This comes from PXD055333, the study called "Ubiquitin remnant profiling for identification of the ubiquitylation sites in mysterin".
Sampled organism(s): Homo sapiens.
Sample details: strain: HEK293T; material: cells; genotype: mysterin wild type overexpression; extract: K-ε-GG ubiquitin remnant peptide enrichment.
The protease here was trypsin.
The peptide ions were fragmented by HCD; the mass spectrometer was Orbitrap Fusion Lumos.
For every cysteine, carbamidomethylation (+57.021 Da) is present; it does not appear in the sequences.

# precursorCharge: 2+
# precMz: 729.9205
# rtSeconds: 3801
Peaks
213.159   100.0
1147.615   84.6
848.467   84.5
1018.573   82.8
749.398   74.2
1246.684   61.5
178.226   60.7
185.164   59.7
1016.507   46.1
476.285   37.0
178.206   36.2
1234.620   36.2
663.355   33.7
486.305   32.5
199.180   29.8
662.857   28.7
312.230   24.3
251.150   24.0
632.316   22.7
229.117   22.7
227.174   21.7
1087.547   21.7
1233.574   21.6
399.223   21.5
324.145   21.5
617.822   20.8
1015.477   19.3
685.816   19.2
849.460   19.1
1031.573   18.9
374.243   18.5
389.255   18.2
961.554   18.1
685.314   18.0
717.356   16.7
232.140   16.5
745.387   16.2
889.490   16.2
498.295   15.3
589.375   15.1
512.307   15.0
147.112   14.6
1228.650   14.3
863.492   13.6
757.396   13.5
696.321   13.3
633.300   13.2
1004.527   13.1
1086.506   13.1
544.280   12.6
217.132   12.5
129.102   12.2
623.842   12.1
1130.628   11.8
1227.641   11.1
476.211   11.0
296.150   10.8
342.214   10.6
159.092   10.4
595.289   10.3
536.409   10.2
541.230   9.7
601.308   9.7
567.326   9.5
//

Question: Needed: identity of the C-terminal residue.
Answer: Lysine, i.e. K.

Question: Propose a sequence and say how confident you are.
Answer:
1. VLVEGIVCISK[GG]K 98%

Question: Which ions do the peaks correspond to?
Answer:
| m/z | ion |
|---|---|
| 147.112 | y1 |
| 389.255 | y2 |
| 476.285 | y3 |
| 589.375 | y4 |
| 749.398 | y5 |
| 848.467 | y6 |
| 961.554 | y7 |
| 1018.573 | y8 |
| 1147.615 | y9 |
| 1246.684 | y10 |
| 623.842 | y10++ |
| 213.159 | b2 |
| 312.230 | b3 |
| 498.295 | b5 |
| 129.102 | y1-H2O |
| 185.164 | a2 |
| 229.117 | int(VE) |
| 399.223 | int(LVEG) |

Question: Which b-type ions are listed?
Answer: b2, b3 and b5.

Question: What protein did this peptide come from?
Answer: E3 ubiquitin-protein ligase RNF213 (RNF213, Q63HN8), residues 431 to 442.

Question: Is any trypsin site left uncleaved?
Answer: Zero missed sites.